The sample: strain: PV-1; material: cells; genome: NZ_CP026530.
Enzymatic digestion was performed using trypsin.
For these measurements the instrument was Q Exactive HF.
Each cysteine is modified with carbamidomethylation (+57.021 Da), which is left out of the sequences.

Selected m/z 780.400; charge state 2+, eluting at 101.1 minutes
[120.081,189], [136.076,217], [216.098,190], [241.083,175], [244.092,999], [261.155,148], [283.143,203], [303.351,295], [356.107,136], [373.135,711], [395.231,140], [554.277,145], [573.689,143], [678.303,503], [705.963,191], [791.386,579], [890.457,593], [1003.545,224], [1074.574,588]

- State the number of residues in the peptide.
  Length: 14 residues.

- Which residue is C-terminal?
  That is lysine (K).

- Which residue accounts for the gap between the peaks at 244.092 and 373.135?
  The residue matching the gap of 129.043 is glutamate (E), residue mass 129.043.

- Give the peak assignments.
  216.10 → a2
244.09 → b2
261.16 → y2
356.11 → b3-NH3
373.14 → b3
678.30 → y6
791.39 → y7
890.46 → y8
1003.55 → y9
1074.57 → y10

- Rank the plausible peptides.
  NEEIALVINTSDNK
Confidence in the match: 0.99